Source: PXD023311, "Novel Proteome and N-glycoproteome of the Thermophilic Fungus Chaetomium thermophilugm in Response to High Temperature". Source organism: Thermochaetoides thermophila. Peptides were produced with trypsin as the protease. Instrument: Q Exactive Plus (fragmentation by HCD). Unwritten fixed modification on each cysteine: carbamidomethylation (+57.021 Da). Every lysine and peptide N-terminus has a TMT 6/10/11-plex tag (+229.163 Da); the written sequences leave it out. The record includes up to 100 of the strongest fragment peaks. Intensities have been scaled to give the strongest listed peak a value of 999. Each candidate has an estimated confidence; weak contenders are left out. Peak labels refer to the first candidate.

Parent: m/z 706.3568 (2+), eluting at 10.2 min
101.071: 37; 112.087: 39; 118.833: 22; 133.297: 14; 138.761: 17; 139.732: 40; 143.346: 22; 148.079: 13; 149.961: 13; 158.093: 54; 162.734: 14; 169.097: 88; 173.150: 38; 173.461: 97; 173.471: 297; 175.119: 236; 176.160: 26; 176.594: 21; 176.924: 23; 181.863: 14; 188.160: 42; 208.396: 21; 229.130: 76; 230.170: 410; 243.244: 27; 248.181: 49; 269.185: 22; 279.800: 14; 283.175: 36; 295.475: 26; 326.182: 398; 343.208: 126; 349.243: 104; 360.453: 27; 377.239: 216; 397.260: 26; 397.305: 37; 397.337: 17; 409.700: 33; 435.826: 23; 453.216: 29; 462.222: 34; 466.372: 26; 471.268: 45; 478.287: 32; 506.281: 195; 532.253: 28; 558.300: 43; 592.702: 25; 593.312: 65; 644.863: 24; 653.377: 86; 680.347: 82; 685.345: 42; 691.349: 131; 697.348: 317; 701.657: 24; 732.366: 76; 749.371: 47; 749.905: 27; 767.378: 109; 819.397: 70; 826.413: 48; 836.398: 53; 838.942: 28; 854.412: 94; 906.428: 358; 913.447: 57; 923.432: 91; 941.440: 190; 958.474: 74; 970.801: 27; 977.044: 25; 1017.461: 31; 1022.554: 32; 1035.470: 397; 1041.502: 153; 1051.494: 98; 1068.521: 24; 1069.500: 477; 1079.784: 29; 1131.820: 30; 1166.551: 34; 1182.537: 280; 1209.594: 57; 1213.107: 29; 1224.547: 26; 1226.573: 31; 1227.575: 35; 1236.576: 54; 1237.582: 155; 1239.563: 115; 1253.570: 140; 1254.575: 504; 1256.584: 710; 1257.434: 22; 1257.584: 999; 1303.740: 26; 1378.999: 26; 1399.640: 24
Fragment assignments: 175.119 (y1), 343.208 (y3), 471.268 (y4), 558.300 (y5), 732.366 (y7), 819.397 (y8), 906.428 (y9), 1035.470 (y10), 377.239 (b1), 506.281 (b2), 593.312 (b3), 680.347 (b4), 767.378 (b5), 854.412 (b6), 941.440 (b7), 1069.500 (b8), 1166.551 (b9), 1237.582 (b10), 158.093 (y1-NH3), 229.130 (y2-NH3), 326.182 (y3-NH3), 1017.461 (y10-H2O), 749.371 (b5-H2O), 836.398 (b6-H2O), 923.432 (b7-H2O), 1051.494 (b8-H2O), 349.243 (a1), 478.287 (a2), 826.413 (a6), 913.447 (a7), 1041.502 (a8), 1209.594 (a10), 697.348 (p-H2O++), 169.097 (int PA), 101.071 (immonium Q), 112.087 (immonium R-NH3), 230.170 (whole tag)
Rank 1: FESSSSSQPAR - high
Precursor mass error: +3.4 ppm
Matched intensity: 52%
Bond coverage: 10 of 10
Protein: non-specific serine/threonine protein kinase (CTHT_0024900, G0S5N5)
Protein positions: 768-778
Species: Chaetomium thermophilum